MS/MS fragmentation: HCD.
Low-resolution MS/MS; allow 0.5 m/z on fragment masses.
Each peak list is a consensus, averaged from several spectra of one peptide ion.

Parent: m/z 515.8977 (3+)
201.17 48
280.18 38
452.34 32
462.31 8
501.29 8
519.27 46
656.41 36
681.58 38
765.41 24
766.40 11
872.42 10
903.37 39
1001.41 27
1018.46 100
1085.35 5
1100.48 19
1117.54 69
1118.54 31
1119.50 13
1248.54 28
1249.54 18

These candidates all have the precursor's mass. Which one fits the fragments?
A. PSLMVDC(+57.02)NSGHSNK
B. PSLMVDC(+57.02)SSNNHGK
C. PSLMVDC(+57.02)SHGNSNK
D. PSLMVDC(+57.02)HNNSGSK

C, peptide PSLMVDC(+57.02)SHGNSNK.

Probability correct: 99%
What each peak is: 462.31 -> y4, 519.27 -> y5, 656.41 -> y6, 903.37 -> y8, 452.34 -> y8 2+, 1018.46 -> y9, 1117.54 -> y10, 1248.54 -> y11, 681.58 -> y12 2+, 1001.41 -> y9-NH3, 1100.48 -> y10-NH3, 280.18 -> b3-H2O, 872.42 -> b8-H2O, 1118.54 -> y10 isotope, 1249.54 -> y11 isotope